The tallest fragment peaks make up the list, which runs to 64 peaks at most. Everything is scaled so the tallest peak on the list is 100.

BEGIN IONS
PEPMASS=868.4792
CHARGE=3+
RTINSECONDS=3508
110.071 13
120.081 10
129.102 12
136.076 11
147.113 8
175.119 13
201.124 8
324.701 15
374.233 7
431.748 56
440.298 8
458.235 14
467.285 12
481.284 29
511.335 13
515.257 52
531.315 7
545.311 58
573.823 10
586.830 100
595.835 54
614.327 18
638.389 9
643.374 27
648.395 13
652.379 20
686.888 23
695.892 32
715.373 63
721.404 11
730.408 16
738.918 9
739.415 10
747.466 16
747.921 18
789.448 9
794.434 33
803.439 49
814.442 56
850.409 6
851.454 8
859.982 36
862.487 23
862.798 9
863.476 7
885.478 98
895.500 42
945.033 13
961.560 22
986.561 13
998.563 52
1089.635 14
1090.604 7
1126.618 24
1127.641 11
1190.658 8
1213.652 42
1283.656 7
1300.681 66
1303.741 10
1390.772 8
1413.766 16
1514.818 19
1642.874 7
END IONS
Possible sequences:
1) RAVLAHVDVQTLSSQLAVTVGPGER 0.99
Monoisotopic mass: 2602.4191 Da | Mass error: -1.3 ppm | Matched intensity: 88% | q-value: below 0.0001 | Observed mass: 2602.416 Da | Residues whose order the peaks leave open: R1-L4, P22-E24
Fragment annotation: y1 at 175.119, y4 at 458.235, y5 at 515.257, y6 at 614.327, y7 at 715.373, y8 at 814.442, y9 at 885.478, y10 at 998.563, y11 at 1126.618, y12 at 1213.652, y13 at 1300.681, y14 at 1413.766, y15 at 1514.818, y16 at 1642.874, b4 at 440.298, b5 at 511.335, b6 at 648.395, b6(2+) at 324.701, b7 at 747.466, b7(2+) at 374.233, b8 at 862.487, b8(2+) at 431.748, b9 at 961.560, b9(2+) at 481.284, b10(2+) at 545.311, b11 at 1190.658, b11(2+) at 595.835, b12 at 1303.741, b12(2+) at 652.379, b13 at 1390.772, b13(2+) at 695.892, b14(2+) at 739.415, b15(2+) at 803.439, b16(2+) at 859.982, b17(2+) at 895.500, b18(2+) at 945.033, y13-NH3 at 1283.656, b11-H2O(2+) at 586.830, b12-H2O(2+) at 643.374, b13-H2O(2+) at 686.888, b14-H2O(2+) at 730.408, b15-H2O(2+) at 794.434, b19-H2O(2+) at 986.561, parent-NH3(3+) at 862.798, int. LS at 201.124, immonium H at 110.071

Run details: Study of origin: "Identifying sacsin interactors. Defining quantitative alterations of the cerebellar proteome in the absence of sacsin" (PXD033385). The study covers Homo sapiens and Mus musculus. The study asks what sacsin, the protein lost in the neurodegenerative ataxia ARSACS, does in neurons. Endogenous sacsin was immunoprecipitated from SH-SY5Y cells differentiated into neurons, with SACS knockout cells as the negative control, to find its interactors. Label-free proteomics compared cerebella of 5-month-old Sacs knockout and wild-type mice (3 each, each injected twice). Protease: trypsin. Ions fragmented via HCD.